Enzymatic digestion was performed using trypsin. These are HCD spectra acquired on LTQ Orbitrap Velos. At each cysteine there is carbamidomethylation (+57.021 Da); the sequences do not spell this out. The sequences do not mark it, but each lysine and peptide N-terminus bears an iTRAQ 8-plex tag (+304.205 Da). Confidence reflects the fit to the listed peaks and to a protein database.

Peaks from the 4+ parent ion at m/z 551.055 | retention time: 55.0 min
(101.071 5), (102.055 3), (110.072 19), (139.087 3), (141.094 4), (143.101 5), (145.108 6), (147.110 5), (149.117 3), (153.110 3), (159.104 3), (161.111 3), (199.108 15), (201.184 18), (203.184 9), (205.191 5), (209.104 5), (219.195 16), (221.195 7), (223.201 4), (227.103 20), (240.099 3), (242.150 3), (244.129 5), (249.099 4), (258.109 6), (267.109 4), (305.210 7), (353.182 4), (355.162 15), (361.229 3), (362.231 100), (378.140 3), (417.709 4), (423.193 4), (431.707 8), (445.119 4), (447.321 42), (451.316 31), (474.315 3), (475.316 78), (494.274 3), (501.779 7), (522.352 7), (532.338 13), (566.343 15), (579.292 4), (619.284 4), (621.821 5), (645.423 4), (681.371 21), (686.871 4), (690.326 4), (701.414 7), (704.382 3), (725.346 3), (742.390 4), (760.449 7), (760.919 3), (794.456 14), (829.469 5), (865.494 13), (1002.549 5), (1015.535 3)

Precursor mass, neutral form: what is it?
2200.191 Da; that is (m/z − 1.00728) times 4.

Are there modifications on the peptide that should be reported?
No reportable modification.

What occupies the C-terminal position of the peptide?
Lysine (K)

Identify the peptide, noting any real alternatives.
GLPEQLQEHAIDDK
Match probability: 99%

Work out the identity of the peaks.
451.316 y1 +K
566.343 y2 +D
681.371 y3 +D
794.456 y4 +I
865.494 y5 +A
1002.549 y6 +H
501.779 y6²⁺
686.871 y9²⁺ +LQE
362.231 b1 +G
475.316 b2 +L
701.414 b4 +PE
829.469 b5 +Q
704.382 b10²⁺
760.919 b11²⁺ +I
621.821 y8-NH3²⁺
742.390 y10-NH3²⁺
447.321 a2
199.108 internal PE-CO
209.104 internal HA
227.103 internal PE
240.099 internal EQ-H2O
242.150 internal QL
249.099 internal EH-H2O
258.109 internal EQ
267.109 internal EH
355.162 internal PEQ
725.346 internal PEQLQE
101.071 Imm-Q
102.055 Imm-E
110.072 Imm-H
305.210 whole tag

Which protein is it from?
Scaffold attachment factor B (Safb, A6KQX0, Rattus norvegicus), residues 173 to 186.

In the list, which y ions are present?
y1, y2, y3, y4, y5, y6 and y9.

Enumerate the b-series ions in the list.
b1, b2, b4, b5, b10 and b11.

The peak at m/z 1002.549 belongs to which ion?
That's y6 at m/z 1002.549, in other words the last 6 residues (HAIDDK), charge 1+.